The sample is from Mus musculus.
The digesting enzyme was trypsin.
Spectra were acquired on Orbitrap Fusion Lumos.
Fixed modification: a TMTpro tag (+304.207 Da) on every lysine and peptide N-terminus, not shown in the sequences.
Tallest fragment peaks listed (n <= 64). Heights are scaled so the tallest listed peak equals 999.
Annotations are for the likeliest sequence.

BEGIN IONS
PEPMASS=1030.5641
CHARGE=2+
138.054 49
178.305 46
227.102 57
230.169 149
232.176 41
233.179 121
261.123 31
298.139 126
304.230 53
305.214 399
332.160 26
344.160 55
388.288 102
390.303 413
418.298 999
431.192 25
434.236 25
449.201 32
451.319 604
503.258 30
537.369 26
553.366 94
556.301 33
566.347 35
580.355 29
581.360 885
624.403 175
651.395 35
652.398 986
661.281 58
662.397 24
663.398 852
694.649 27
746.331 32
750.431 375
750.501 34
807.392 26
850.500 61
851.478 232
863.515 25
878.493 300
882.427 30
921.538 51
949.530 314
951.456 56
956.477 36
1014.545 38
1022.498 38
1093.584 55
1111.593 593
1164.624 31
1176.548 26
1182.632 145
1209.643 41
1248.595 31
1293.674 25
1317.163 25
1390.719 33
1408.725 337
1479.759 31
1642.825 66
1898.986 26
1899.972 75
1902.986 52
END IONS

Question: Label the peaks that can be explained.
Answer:
y1 +K	451.319
y2 +D	566.347
y3 +P	663.398
y4 +S	750.431
y5 +T	851.478
y6 +Y	1014.545
y7 +P	1111.593
y7^2	556.301
y8 +A	1182.632
y10 +PE	1408.725
y11 +A	1479.759
y12 +Y	1642.825
b1 +I	418.298
b2 +Y	581.360
b3 +A	652.398
b5 +PE	878.493
b6 +A	949.530
b8 +PY	1209.643
y7-H2O	1093.584
y8-H2O	1164.624
y10-H2O	1390.719
a1	390.303
a2	553.366
a3	624.403
a5	850.500
a6	921.538
int(PE)	227.102
int(PY)	261.123
int(APE)	298.139
int(YAP)	332.160
int(PYTS)	449.201
int(PYTSPD)	661.281
cleaved tag	305.214

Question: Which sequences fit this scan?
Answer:
#1 IYAPEAPYTSPDK | very high

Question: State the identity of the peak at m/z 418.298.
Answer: The peak at m/z 418.298 is the ion b1, which here means the first residue (I), charge 1+.

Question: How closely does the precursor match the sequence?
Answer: Theoretical m/z = 1030.5634, thus error = +0.7 ppm.

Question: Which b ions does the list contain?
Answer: b1, b2, b3, b5, b6 and b8.